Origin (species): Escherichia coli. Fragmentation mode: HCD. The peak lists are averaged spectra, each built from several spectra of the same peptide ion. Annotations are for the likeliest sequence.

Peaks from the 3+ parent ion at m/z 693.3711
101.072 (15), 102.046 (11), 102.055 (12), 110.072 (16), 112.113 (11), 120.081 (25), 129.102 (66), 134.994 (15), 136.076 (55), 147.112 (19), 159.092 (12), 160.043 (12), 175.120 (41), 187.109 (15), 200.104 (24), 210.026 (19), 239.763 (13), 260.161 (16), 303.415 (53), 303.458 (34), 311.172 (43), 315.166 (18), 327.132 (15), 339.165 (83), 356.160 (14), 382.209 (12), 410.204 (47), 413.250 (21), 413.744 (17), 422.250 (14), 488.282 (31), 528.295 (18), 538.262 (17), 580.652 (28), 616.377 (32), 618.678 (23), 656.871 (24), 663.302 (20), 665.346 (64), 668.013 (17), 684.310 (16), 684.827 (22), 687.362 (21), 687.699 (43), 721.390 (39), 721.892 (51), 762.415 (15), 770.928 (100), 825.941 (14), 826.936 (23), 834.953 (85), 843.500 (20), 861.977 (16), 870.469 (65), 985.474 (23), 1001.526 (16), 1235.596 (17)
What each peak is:
immonium Q: 101.072
immonium E: 102.055
y(1): 175.120
internal AQ: 200.104
a(3): 311.172
b(3): 339.165
a(4): 382.209
b(4): 410.204
y(7)-18(2+): 413.250
y(7)-17(2+): 413.744
y(7)(2+): 422.250
y(4): 488.282
y(9)(2+): 528.295
b(5): 538.262
y(15)(3+): 580.652
y(5): 616.377
y(11)(2+): 656.871
prec-18(3+): 687.362
prec-17(3+): 687.699
y(12)(2+): 721.390
y(12)(2+) M+1: 721.892
y(13)-17(2+): 762.415
y(13)(2+): 770.928
y(14)-18(2+): 825.941
y(14)(2+): 834.953
y(7): 843.500
y(15)(2+): 870.469
b(11): 1235.596
First choice: Q(-17.03)NLAQVERTPDQVKEIAR
Est. probability: 0.99
Modifications: cyclisation to pyroglutamate on Q1; Chemical formula: C88H148N28O30; Explained intensity: 58%; Bonds covered: 10 of 17; Organism: Escherichia coli